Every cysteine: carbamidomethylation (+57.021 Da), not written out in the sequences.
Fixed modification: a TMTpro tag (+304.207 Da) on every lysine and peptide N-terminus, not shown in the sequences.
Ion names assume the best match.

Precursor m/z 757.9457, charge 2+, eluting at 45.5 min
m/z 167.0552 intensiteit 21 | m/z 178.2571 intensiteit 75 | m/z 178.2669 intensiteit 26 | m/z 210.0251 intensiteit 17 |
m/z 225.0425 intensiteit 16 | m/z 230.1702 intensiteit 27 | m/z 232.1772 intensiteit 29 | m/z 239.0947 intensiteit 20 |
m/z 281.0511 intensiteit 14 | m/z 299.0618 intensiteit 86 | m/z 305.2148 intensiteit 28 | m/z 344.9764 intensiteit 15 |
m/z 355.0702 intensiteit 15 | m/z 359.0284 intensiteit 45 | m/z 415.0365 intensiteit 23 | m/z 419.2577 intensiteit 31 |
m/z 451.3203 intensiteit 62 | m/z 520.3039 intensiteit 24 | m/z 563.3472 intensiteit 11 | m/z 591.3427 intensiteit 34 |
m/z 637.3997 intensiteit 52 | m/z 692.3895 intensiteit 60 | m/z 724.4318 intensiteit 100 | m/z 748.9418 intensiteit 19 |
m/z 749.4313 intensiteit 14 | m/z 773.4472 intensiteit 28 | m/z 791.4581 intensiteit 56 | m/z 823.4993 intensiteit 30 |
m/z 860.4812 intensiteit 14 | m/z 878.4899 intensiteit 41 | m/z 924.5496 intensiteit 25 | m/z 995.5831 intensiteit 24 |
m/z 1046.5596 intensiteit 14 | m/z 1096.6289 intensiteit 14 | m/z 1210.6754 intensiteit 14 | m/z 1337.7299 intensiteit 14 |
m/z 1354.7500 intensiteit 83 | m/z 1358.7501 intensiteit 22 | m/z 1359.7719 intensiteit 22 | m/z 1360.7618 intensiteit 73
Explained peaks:
m/z 305.2148: whole tag
m/z 419.2577: b1
m/z 451.3203: y1
m/z 520.3039: b2
m/z 563.3472: a3
m/z 591.3427: b3
m/z 637.3997: y2
m/z 692.3895: b4
m/z 724.4318: y3
m/z 748.9418: prec-H2O^2+
m/z 749.4313: prec-NH3^2+
m/z 773.4472: b5-H2O
m/z 791.4581: b5
m/z 823.4993: y4
m/z 860.4812: b6-H2O
m/z 878.4899: b6
m/z 924.5496: y5
m/z 995.5831: y6
m/z 1046.5596: b7-H2O
m/z 1096.6289: y7
Sequence: NTATVSWK (confidence 99%)
PTMs: only the fixed ones
Formula: C56[13C]14H113N13[15N]4O19
Calculated monoisotopic mass: 1513.8750 Da
Mass error: +1.2 ppm
Intensity explained: 51%
Species: Mus musculus
Order not fixed by the main ion series: none

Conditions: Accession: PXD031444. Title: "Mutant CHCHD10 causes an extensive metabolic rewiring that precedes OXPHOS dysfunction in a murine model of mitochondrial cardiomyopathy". Sample species: Mus musculus. Sample conditions: material: heart. Peptides were produced with trypsin as the protease. Instrument: Orbitrap Fusion Lumos (fragmentation by HCD).